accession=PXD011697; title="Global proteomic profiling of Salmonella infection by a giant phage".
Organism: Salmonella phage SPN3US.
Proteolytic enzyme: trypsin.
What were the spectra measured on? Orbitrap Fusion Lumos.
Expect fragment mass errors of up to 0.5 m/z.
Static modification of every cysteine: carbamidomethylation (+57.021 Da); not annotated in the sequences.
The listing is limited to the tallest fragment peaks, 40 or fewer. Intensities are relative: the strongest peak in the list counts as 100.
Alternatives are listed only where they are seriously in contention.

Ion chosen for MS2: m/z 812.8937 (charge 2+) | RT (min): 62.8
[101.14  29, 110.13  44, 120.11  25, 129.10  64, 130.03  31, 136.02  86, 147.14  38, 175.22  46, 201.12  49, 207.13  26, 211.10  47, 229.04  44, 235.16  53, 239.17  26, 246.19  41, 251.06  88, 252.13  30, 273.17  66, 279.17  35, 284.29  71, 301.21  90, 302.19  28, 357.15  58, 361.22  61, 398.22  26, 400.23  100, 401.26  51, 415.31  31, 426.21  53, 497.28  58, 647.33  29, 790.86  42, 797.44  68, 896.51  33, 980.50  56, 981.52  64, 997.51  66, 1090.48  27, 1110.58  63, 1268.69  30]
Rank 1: AYYLTESAIHDWR (confidence 90%)
Monoisotopic mass: 1623.7682 Da
Bond coverage: 5 of 12
From protein: Uncharacterized protein (SPN3US_0061, G5DEF4)
Residues the ladder does not order: A1-Y2, L4-S7, A8-D11
Matched peaks: 110.13 imm(H) | 136.02 imm(Y) | 175.22 y1 | 207.13 a2 | 235.16 b2 | 361.22 y2 | 398.22 b3 | 797.44 y6